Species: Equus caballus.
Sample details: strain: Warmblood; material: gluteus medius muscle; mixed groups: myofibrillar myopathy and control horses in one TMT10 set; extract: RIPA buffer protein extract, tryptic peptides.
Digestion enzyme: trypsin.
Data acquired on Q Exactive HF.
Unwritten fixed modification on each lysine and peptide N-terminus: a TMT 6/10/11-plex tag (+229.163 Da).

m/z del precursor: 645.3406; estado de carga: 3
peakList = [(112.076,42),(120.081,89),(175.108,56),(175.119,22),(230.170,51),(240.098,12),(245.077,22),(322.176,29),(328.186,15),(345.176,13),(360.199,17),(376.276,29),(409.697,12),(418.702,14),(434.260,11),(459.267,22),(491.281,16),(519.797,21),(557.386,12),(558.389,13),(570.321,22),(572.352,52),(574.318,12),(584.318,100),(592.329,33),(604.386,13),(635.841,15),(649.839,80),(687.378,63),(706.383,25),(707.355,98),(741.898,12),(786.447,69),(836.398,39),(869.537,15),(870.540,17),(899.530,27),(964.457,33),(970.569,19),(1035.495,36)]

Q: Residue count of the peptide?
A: Number of residues: 16.

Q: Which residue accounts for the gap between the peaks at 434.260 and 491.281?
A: Observed difference: 57.021. Matching residue: glycine (G). Residue mass: 57.021.

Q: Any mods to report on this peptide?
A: No, nothing to report.

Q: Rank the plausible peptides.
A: GFGTDEQAIVDIVANR, secure, 99%

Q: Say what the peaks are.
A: y1 at 175.12, y3 at 360.20, y4 at 459.27, y5 at 572.35, y6 at 687.38, y7 at 786.45, y8 at 899.53, y9 at 970.57, b2 at 434.26, b3 at 491.28, b4 at 592.33, b5 at 707.36, b6 at 836.40, b7 at 964.46, b8 at 1035.50, b4-18 at 574.32, internal DE at 245.08, internal IVD at 328.19, immonium F at 120.08, whole tag at 230.17

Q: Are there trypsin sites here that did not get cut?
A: Zero missed sites.